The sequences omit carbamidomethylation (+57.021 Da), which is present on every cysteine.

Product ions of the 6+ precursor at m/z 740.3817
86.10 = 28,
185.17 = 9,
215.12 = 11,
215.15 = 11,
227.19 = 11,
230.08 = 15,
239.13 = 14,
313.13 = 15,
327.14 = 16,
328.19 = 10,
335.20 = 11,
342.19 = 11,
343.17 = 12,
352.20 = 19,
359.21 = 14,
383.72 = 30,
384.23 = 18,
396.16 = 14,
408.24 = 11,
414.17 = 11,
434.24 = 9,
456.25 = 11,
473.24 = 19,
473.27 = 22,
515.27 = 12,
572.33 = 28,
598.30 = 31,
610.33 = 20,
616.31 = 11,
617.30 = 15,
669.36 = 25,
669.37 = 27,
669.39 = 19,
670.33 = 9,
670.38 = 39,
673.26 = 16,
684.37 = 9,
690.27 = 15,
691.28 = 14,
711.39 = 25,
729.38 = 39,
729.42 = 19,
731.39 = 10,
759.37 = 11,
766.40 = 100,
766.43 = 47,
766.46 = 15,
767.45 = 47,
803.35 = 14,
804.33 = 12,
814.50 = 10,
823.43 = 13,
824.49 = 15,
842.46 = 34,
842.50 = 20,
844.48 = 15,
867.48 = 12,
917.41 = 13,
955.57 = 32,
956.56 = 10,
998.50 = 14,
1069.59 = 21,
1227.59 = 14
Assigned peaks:
mz,ion
359.21,y3 +PSR
473.24,y4 +N
572.33,y5 +V
669.37,y6 +P
335.20,y6++
766.43,y7 +P
383.72,y7++
867.48,y8 +T
434.24,y8++
998.50,y9 +M
1227.59,y11 +ND
352.20,b3 +THL
515.27,b4 +Y
616.31,b5 +T
729.38,b6 +L
842.46,b7 +I
955.57,b8 +L
1069.59,b9 +N
598.30,b5-H2O
711.39,b6-H2O
824.49,b7-H2O
414.17,internal-PDNS
456.25,internal-LVDQ
Ranked matches:
1) THLYTLILNPDNSFEILVDQSVVNSGNLLNDMTPPVNPSR - fairly confident, 90%
Monoisotopic mass: 4436.2322 Da | Share of listed intensity explained: 40% | Backbone bonds with an ion: 15 of 39 | Organism: Homo sapiens | Residues the ladder does not order: T1-L3, P10-L29, N30-D31, P38-R40

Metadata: This one is from Homo sapiens. Protein digestion was performed with trypsin. The spectra were recorded on TripleTOF 5600.